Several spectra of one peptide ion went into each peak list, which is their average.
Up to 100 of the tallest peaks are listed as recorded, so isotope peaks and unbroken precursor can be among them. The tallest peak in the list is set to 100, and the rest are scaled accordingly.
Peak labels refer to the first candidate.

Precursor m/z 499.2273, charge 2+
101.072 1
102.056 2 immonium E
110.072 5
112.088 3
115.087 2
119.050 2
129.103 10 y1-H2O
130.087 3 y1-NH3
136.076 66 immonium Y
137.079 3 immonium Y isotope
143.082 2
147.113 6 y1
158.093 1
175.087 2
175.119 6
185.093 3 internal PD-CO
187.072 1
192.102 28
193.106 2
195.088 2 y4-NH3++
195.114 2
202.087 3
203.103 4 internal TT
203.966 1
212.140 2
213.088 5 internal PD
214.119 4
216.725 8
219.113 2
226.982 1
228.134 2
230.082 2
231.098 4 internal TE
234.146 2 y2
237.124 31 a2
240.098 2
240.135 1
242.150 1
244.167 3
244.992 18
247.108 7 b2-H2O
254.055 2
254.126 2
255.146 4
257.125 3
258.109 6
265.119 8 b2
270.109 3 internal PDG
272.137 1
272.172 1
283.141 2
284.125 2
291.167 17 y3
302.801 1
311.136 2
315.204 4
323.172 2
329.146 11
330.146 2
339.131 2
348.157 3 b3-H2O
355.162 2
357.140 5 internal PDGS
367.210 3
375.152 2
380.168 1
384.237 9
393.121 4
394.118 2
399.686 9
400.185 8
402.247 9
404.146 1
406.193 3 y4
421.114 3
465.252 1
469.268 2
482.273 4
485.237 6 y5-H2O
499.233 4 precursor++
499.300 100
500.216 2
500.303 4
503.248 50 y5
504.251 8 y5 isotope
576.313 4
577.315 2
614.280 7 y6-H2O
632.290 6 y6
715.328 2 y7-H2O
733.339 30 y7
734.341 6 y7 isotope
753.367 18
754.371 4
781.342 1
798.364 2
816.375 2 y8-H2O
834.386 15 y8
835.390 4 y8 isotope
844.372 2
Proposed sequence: YTTEPDGSK
Probability correct: 0.99
Modifications: none
Chemical formula: C42H64N10O18
Calculated monoisotopic mass: 996.4400 Da

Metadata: The sample was sourced from Escherichia coli. For these spectra the fragmentation method was HCD.